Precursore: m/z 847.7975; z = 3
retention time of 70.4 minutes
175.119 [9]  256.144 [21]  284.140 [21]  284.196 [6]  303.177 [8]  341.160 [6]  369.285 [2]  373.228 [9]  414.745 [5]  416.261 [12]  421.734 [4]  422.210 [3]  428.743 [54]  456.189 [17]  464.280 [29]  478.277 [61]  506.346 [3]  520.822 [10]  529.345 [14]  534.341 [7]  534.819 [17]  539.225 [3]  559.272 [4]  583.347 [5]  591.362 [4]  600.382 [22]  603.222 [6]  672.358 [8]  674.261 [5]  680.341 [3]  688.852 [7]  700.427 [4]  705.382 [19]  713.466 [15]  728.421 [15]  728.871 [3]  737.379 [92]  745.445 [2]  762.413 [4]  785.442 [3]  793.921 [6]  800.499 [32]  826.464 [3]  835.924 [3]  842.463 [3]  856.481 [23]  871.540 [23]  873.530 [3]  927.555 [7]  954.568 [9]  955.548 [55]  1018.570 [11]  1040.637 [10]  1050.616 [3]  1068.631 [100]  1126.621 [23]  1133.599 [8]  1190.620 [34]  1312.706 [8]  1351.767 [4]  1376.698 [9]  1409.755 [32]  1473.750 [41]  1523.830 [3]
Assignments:
y1: 175.12
int. PW-CO: 256.14
int. PW: 284.14
b3: 284.20
y2: 303.18
int. PWG: 341.16
y3: 416.26
b8++: 428.74
int. PWGD: 456.19
b9++: 478.28
a5: 506.35
y4: 529.35
b5: 534.34
b10++: 534.82
b11++: 583.35
b6: 591.36
y5: 600.38
int. PWGDM[+15.9949]: 603.22
int. PWGDM[+15.9949]A: 674.26
y12-NH3++: 680.34
y12++: 688.85
a7: 700.43
y13-CH4SO++: 705.38
y6: 713.47
b7: 728.42
y13-NH3++: 728.87
y13++: 737.38
b14++: 762.41
y14++: 793.92
y7: 800.50
p-CH4SO+++: 826.46
b15++: 835.92
b8: 856.48
y8: 871.54
a9: 927.56
y9-CH4SO: 954.57
b9: 955.55
y9: 1018.57
a10: 1040.64
b10-H2O: 1050.62
b10: 1068.63
y11-CH4SO: 1126.62
y10: 1133.60
y11: 1190.62
y12-CH4SO: 1312.71
b12: 1351.77
y12: 1376.70
y13-CH4SO: 1409.76
y13: 1473.75
Sequences that fit: {"IGLIHGHQVIPWGDM[+15.9949]ASLALLQR": "99%"}
Modifications: oxidation on M15
Chemical formula: C115H185N33O30S
Error: +0.8 ppm
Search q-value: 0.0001
From protein: Vacuolar protein sorting-associated protein 29 (Vps29, Q9QZ88)
Residues: 82-104
Species: Mus musculus
Order taken from the database: I1-L3, I4-H5

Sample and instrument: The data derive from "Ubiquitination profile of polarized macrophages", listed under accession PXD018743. The sample comes from Mus musculus. Recorded for this sample: material: macrophages; treatment: interleukin-4; extract: K-ε-GG ubiquitin remnant peptide enrichment. Digestion: trypsin. Spectra from Q Exactive, fragmentation method HCD.